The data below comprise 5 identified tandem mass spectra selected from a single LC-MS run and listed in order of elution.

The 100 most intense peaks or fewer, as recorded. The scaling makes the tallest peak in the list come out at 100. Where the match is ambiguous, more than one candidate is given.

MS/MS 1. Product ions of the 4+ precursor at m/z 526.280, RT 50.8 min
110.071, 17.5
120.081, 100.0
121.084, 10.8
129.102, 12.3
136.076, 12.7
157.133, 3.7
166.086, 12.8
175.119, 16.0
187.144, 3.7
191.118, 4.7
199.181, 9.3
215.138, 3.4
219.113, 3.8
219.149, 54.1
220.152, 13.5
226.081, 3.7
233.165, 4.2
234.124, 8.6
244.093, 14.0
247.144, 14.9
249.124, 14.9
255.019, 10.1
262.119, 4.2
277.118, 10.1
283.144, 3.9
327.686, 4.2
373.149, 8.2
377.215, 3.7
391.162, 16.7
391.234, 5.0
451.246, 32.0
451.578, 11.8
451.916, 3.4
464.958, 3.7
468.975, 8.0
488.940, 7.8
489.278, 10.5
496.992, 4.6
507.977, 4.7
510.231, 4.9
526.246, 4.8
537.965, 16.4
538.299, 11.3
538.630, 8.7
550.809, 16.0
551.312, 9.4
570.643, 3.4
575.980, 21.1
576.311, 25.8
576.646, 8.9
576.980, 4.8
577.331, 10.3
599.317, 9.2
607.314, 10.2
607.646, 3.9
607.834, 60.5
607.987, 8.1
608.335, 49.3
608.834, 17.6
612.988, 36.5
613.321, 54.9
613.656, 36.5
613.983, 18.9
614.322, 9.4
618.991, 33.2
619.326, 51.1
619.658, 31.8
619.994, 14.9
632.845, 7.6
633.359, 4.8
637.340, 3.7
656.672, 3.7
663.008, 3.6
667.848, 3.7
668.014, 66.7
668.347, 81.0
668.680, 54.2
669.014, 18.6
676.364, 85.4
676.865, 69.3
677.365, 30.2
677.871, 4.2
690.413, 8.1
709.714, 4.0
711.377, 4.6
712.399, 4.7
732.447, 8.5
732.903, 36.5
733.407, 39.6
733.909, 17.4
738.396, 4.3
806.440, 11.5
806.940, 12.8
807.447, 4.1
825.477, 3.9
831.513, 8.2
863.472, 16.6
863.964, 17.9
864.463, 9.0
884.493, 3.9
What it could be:
1. VFENFLHNSIFVPRPER picked at isotope +1	high
Cleavages seen: 11 of 16
Peaks accounted for:
y1	175.119
y5(2+)	327.686
y6(2+)	377.215
y9(2+)	550.809
y10(2+)	607.834
y11(2+)	676.364
y11(3+)	451.246
y12(2+)	732.903
y12(3+)	488.940
y13(2+)	806.440
y13(3+)	537.965
y14(2+)	863.472
y14(3+)	575.980
y15(3+)	618.991
y16(3+)	668.014
b2	247.144
y5-NH3	637.340
y10-NH3(2+)	599.317
y11-NH3(2+)	667.848
a2	219.149
internal EN-H2O	226.081
internal NF-CO	234.124
internal EN	244.093
internal FE-CO	249.124
internal NF	262.119
internal FE	277.118
internal FEN-H2O	373.149
internal FEN	391.162
Imm-H	110.071
Imm-F	120.081
Imm-F iso1	121.084
a2 iso1	220.152
y11(3+) iso1	451.578
y11(3+) iso2	451.916
y12(3+) iso1	489.278
y13(3+) iso1	538.299
y13(3+) iso2	538.630
y9(2+) iso1	551.312
y14(3+) iso1	576.311
y14(3+) iso2	576.646
y14(3+) iso3	576.980
y10(2+) iso1	608.335
y10(2+) iso2	608.834
y15(3+) iso1	619.326
y15(3+) iso2	619.658
y15(3+) iso3	619.994
y16(3+) iso1	668.347
y16(3+) iso2	668.680
y16(3+) iso3	669.014
y11(2+) iso1	676.865
y11(2+) iso2	677.365
y11(2+) iso3	677.871
y12(2+) iso1	733.407
y12(2+) iso2	733.909
y13(2+) iso1	806.940
y13(2+) iso2	807.447

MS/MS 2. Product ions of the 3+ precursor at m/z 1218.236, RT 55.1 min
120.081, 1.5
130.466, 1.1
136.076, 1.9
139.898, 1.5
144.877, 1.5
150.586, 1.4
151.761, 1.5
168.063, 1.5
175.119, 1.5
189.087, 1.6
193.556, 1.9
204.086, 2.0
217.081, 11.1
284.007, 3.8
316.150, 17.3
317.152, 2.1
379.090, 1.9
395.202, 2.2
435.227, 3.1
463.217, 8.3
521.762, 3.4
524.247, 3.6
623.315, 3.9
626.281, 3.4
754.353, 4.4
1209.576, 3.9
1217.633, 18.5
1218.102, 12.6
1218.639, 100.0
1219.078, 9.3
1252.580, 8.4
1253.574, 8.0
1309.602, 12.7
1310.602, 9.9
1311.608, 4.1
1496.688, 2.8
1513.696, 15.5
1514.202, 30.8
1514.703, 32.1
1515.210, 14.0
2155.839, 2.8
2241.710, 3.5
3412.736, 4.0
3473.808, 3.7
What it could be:
1. SEVFYPGETVVHGPGEATAVEWGPNTWMVEYGR picked at isotope +1	high
Cleavages seen: 11 of 32
Peaks accounted for:
y1	175.119
y3	395.202
y4	524.247
y5	623.315
y6	754.353
y10	1252.580
y11	1309.602
y28(2+)	1513.696
b2	217.081
b3	316.150
b4	463.217
b5	626.281
a2	189.087
Imm-F	120.081
Imm-Y	136.076
b3 iso1	317.152
y10 iso1	1253.574
y11 iso1	1310.602
y11 iso2	1311.608
y28(2+) iso1	1514.202
y28(2+) iso2	1514.703
y28(2+) iso3	1515.210

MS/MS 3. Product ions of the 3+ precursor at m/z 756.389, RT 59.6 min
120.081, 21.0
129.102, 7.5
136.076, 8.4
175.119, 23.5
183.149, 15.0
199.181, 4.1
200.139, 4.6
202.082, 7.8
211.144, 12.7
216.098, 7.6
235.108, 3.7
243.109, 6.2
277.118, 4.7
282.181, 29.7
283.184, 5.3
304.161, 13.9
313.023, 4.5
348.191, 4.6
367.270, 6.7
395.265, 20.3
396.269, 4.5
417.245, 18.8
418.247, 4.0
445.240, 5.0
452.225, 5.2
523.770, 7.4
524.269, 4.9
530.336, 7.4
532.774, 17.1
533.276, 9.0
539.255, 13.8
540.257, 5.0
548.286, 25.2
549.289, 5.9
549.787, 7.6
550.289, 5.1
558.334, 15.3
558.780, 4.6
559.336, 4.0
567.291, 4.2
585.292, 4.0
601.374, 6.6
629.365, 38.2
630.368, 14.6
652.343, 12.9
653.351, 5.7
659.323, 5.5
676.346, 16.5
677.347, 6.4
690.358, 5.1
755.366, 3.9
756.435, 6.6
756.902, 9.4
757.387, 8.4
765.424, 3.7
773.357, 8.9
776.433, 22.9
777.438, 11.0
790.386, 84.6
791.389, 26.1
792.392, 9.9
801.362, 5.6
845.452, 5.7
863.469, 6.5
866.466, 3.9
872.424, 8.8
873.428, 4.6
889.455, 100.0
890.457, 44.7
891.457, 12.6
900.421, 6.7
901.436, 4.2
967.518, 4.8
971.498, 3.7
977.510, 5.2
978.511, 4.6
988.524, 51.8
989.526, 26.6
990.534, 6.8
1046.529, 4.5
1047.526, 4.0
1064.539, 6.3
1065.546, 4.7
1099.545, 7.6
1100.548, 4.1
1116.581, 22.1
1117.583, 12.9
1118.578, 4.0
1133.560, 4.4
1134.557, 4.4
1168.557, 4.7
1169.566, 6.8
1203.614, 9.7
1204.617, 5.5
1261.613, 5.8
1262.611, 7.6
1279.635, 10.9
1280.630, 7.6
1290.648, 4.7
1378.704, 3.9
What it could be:
1. PLALYAFSNSSQVVNQMLER	very high
Cleavages seen: 18 of 19
Peaks accounted for:
y1	175.119
y2	304.161
y3	417.245
y4	548.286
y5	676.346
y6	790.386
y7	889.455
y8	988.524
y9	1116.581
y10	1203.614
y11	1290.648
b2	211.144
b3	282.181
b4	395.265
b5	558.334
b6	629.365
b7	776.433
b8	863.469
b9	977.510
b10	1064.539
b12	1279.635
b13	1378.704
y5-NH3	659.323
y6-NH3	773.357
y7-NH3	872.424
y8-NH3	971.498
y9-H2O(2+)	549.787
b8-H2O	845.452
b10-H2O	1046.529
b11-H2O	1133.560
b12-H2O	1261.613
b12-NH3	1262.611
a2	183.149
a4	367.270
a5	530.336
a6	601.374
internal SN	202.082
internal SQ	216.098
internal YA	235.108
internal NQ	243.109
internal ALY	348.191
Imm-F	120.081
Imm-Y	136.076
b3 iso1	283.184
b4 iso1	396.269
y3 iso1	418.247
y4 iso1	549.289
y9-H2O(2+) iso1	550.289
b5 iso1	559.336
b6 iso1	630.368
y5 iso1	677.347
b7 iso1	777.438
y6 iso1	791.389
y6 iso2	792.392
y7-NH3 iso1	873.428
y7 iso1	890.457
y7 iso2	891.457
b9 iso1	978.511
y8 iso1	989.526
y8 iso2	990.534
b10-H2O iso1	1047.526
b10 iso1	1065.546
y9 iso1	1117.583
y9 iso2	1118.578
b11-H2O iso1	1134.557
y10 iso1	1204.617
b12 iso1	1280.630

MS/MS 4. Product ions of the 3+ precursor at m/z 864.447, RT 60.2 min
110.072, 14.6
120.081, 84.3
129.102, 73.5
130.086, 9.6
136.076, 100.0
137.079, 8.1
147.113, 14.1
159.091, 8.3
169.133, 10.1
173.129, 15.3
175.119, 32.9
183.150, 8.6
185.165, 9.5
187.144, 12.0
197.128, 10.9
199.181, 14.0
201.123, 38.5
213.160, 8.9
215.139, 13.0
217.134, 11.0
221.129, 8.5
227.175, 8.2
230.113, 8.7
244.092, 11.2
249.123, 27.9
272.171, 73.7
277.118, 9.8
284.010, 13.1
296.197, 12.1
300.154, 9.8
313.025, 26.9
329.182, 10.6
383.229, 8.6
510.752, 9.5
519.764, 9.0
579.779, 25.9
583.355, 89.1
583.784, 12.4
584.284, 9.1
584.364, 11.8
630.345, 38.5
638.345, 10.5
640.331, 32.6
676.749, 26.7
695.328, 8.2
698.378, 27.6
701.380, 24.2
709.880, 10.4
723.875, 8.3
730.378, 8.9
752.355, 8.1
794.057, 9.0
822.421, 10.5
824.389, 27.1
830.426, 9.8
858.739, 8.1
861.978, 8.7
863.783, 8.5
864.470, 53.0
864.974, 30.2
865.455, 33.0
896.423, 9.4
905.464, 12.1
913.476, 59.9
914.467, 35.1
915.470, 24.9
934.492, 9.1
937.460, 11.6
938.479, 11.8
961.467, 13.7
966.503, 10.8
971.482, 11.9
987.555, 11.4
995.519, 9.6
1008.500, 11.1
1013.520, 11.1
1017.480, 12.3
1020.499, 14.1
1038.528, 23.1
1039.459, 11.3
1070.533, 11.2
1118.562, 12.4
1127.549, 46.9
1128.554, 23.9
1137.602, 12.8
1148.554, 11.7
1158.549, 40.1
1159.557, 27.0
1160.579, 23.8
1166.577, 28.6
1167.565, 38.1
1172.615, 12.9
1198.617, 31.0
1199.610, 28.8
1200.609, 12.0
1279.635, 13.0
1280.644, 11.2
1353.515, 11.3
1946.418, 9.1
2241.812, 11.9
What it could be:
1. ITHEVDELTQIIADVSQDPTLPR picked at isotope +1	high
Cleavages seen: 14 of 22
Peaks accounted for:
y1	175.119
y2	272.171
y5	583.355
y6	698.378
y8	913.476
y10	1127.549
y11	1198.617
b2	215.139
b6	695.328
b7	824.389
b8	937.460
b9	1038.528
b9(2+)	519.764
b10	1166.577
b10(2+)	583.784
b11	1279.635
b11(2+)	640.331
y9-NH3	995.519
b2-H2O	197.128
b9-H2O	1020.499
b9-H2O(2+)	510.752
b10-H2O	1148.554
b13-NH3(2+)	723.875
b15-H2O(2+)	830.426
b17-NH3(2+)	938.479
a2	187.144
internal IAD	300.154
Imm-H	110.072
b10(2+) iso1	584.284
y10 iso1	1128.554
y11 iso1	1199.610
y11 iso2	1200.609
b11 iso1	1280.644

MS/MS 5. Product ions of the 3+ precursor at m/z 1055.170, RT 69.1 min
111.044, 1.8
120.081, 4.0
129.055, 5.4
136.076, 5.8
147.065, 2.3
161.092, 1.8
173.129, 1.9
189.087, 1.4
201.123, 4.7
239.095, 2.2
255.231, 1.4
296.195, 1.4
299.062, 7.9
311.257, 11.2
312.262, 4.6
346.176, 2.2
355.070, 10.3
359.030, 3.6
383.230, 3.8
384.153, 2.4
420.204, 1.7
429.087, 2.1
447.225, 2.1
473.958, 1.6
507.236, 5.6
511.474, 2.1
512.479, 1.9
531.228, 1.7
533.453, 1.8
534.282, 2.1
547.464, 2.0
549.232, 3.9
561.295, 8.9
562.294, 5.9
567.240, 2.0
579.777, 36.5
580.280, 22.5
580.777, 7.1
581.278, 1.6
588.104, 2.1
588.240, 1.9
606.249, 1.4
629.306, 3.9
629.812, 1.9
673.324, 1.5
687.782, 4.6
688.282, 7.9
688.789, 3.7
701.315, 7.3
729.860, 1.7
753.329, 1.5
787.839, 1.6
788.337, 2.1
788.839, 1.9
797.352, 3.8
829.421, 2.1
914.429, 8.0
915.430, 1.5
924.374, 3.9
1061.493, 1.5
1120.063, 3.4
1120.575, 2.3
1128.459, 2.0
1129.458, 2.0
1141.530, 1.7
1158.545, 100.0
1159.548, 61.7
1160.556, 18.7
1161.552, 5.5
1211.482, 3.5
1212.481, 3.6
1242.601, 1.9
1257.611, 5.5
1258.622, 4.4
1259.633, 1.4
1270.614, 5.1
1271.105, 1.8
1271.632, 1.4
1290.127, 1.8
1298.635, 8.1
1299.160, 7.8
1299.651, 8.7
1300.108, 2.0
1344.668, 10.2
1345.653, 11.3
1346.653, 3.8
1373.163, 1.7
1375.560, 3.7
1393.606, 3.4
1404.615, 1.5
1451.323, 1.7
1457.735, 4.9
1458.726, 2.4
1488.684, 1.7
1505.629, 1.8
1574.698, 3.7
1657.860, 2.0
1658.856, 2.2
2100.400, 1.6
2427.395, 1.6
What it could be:
1. TSSGSFGGNEGFTYISLLSVPFGGVGHSGMGR picked at isotope +1	high
Cleavages seen: 14 of 31
Peaks accounted for:
y4	420.204
y5	507.236
y7	701.315
y10	914.429
y11	1061.493
y12	1158.545
y12(2+)	579.777
y13	1257.611
y13(2+)	629.306
y14	1344.668
y15	1457.735
y17	1657.860
y17(2+)	829.421
y22(2+)	1120.063
y26(2+)	1298.635
b2	189.087
b6	567.240
b10	924.374
b12	1128.459
b15	1505.629
y12-NH3	1141.530
y26-NH3(2+)	1290.127
b6-H2O	549.232
b7-H2O	606.249
b13-H2O	1211.482
b13-NH3	1212.481
b14-NH3	1375.560
b16-H2O	1574.698
a2	161.092
internal IS-CO	173.129
internal IS	201.123
Imm-F	120.081
Imm-Y	136.076
y12(2+) iso1	580.280
y12(2+) iso2	580.777
y12(2+) iso3	581.278
y13(2+) iso1	629.812
y10 iso1	915.430
b12 iso1	1129.458
y12 iso1	1159.548
y12 iso2	1160.556
y12 iso3	1161.552
y13 iso1	1258.622
y13 iso2	1259.633
y15 iso1	1458.726
y17 iso1	1658.856

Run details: organism=Homo sapiens. Digestion: trypsin. Peptide fragmentation: HCD.